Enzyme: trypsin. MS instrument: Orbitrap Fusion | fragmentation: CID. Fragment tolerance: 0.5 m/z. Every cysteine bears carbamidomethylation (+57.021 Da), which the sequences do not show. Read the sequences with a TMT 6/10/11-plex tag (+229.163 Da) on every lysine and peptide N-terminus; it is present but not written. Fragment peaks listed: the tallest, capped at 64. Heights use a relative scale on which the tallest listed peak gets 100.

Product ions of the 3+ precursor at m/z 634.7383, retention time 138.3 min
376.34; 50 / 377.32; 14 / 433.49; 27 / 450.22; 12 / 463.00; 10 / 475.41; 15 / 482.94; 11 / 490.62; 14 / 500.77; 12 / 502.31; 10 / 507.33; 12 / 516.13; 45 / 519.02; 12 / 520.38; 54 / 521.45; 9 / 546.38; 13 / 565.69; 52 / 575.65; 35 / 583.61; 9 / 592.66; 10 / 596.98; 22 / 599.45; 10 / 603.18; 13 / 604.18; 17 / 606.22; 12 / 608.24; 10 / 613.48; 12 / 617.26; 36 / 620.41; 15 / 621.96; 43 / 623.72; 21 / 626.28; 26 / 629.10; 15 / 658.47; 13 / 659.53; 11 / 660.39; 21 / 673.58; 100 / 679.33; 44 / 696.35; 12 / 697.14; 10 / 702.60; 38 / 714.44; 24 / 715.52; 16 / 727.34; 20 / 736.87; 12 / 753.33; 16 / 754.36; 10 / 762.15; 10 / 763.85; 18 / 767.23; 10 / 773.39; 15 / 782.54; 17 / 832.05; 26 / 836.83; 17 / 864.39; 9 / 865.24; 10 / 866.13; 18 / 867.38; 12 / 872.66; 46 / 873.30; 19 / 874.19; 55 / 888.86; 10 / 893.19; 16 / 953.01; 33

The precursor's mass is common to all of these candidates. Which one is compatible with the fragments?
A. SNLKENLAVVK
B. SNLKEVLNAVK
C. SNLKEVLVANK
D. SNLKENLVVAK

B = SNLKEVLNAVK.

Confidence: secure, 99%
What each peak is:
* 376.34 = y1
* 475.41 = y2
* 546.38 = y3
* 660.39 = y4
* 872.66 = y6
* 736.87 = y9²⁺
* 516.13 = b5²⁺
* 565.69 = b6²⁺
* 621.96 = b7²⁺
* 679.33 = b8²⁺
* 714.44 = b9²⁺
* 629.10 = precursor-H2O³⁺
* 377.32 = y1 isotope